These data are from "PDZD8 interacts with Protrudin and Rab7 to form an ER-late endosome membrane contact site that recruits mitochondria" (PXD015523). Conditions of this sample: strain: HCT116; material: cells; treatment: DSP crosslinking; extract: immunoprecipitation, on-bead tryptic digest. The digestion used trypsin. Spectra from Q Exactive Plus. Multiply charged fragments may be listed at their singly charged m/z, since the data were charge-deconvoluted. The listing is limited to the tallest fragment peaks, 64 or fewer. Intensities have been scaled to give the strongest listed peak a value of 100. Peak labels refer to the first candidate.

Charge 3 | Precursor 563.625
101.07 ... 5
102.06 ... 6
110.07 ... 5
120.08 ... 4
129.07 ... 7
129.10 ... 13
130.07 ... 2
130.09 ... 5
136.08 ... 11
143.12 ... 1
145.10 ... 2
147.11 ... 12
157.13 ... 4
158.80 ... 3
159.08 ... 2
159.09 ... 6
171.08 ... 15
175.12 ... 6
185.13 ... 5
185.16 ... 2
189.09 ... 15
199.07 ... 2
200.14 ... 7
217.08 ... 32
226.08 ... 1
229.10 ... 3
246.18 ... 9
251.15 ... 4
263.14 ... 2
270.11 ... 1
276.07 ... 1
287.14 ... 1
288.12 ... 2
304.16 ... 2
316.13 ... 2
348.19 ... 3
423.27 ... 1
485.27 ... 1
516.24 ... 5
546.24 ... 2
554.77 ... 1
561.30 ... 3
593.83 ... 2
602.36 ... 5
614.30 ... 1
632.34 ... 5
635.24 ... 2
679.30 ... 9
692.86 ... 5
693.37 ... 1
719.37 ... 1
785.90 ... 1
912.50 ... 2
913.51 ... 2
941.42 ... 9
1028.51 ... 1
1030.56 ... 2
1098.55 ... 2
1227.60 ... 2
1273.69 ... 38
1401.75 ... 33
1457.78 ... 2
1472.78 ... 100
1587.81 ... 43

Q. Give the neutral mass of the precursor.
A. In daltons, 1687.853, from (m/z − 1.00728) × 3.

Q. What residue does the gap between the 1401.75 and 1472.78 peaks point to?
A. The residue mass of alanine (A) is 71.04, which matches the gap of 71.03.

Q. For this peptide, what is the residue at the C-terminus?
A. Lysine, K.

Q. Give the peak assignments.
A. y13 1472.78 | y14 1587.81 | y11 1273.69 | y12 1401.75 | b2 217.08 | a2 189.09 | y1-H2O 129.10 | y1 147.11 | y2 246.18 | immonium W 159.09 | immonium E 102.06 | y1-NH3 130.09 | immonium Q 101.07 | LA internal 185.13 | y12-NH3++ 692.86 | y5 632.34 | LA-CO internal 157.13 | y4 561.30 | y10++ 593.83 | b3 288.12 | WE internal 316.13 | y9 1030.56 | b2-H2O 199.07 | b3-H2O 270.11 | AQS internal 287.14

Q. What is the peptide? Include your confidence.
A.
1. TDAQSRPTSLAWEVK	firm

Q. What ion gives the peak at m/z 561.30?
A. m/z 561.30: y4, the last 4 residues (WEVK), charge 1+.